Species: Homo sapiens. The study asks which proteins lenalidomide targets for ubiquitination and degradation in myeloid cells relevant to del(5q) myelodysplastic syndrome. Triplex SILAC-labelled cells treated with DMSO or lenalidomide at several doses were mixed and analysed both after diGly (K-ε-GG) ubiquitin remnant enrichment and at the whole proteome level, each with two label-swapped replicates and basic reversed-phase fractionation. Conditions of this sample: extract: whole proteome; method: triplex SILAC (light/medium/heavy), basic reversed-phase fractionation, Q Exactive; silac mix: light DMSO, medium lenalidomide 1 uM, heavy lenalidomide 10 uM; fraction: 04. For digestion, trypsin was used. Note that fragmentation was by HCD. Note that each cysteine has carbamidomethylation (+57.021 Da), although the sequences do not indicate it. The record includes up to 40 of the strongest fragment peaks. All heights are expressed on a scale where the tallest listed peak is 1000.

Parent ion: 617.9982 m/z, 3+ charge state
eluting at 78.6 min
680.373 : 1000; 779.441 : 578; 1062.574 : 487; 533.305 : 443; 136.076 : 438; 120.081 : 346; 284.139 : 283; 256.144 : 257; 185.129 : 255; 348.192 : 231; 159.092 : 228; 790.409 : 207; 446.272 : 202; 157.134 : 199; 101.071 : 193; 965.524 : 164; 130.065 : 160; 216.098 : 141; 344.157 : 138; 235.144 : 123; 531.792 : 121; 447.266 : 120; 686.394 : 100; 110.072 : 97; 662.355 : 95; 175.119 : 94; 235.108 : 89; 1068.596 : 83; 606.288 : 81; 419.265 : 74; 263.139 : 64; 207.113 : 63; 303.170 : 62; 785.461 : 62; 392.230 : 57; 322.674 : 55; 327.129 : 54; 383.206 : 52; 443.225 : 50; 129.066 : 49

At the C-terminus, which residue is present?
R = arginine.

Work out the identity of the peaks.
175.12 is y1, 446.27 is y4, 533.31 is y5, 680.37 is y6, 779.44 is y7, 965.52 is y8, 1062.57 is y9, 531.79 is y9^2, 185.13 is b2, 348.19 is b3, 447.27 is b4, 662.36 is b6, 790.41 is b7, 157.13 is a2, 419.27 is a4, 207.11 is int(AY-28), 216.10 is int(SQ), 235.11 is int(AY), 235.14 is int(YV-28), 256.14 is int(PW-28), 263.14 is int(YV), 284.14 is int(PW), 344.16 is int(SQQ), 383.21 is int(PWV), 443.23 is int(VSQQ), 101.07 is Q immonium, 120.08 is F immonium, 136.08 is Y immonium, 159.09 is W immonium

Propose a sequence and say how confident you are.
{"IAYVSQQPWVFSGTLR": 0.99}

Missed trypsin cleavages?
None were missed.

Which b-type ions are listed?
b2, b3, b4, b6 and b7.

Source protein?
ATP-binding cassette sub-family C member 4 (ABCC4, O15439), residues 475 to 490.

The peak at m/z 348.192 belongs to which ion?
The ion observed at m/z 348.192 is b3. It represents the first 3 residues (IAY), charge 1+.